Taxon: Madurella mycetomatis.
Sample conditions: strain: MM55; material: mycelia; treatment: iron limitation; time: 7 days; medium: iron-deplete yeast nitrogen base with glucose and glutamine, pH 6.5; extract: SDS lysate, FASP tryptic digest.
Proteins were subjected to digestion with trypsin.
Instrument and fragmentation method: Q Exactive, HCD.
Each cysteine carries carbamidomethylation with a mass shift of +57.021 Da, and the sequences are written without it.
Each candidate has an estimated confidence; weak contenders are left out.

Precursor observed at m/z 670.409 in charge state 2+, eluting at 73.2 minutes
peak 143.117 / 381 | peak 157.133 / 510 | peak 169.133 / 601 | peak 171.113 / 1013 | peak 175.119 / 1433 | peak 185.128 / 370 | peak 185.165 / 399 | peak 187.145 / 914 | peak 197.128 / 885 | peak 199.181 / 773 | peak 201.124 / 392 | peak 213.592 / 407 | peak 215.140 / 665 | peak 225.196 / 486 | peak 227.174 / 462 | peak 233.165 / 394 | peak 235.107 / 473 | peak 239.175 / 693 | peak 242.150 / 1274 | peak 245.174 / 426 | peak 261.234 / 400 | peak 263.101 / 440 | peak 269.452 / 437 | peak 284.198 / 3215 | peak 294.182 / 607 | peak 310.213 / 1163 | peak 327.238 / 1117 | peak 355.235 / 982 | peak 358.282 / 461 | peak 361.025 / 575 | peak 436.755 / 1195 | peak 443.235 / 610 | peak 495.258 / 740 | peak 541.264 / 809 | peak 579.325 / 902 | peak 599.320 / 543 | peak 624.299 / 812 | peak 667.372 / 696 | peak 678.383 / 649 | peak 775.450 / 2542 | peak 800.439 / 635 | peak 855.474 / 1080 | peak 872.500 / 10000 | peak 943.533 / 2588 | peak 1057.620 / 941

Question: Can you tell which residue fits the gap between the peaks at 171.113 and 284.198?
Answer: A gap of 113.085 fits leucine or isoleucine (L/I), residue mass 113.084.

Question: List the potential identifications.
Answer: LGLLAPPVFASVR
Reliability: very strong

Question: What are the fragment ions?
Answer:
mz,ion
143.117,a2
157.133,internal-LA-CO
169.133,internal-PV-CO
171.113,b2
175.119,y1
185.128,internal-LA
197.128,internal-PV
199.181,internal-LL-CO
227.174,internal-LL
284.198,b3
294.182,internal-PPV
355.235,internal-GLLA
436.755,y8²⁺
579.325,y5
599.320,internal-PPVFAS
678.383,y6
775.450,y7
855.474,y8-NH3
872.500,y8
943.533,y9

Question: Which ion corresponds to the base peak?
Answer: The peak at m/z 872.500 is the ion y8, which here means the last 8 residues (PPVFASVR), charge 1+.

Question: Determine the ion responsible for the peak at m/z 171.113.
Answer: The peak at m/z 171.113 belongs to b2, i.e. the first 2 residues (LG), charge 1+.

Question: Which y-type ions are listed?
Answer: y1, y5, y6, y7, y8 and y9.

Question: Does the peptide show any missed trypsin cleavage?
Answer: No missed sites.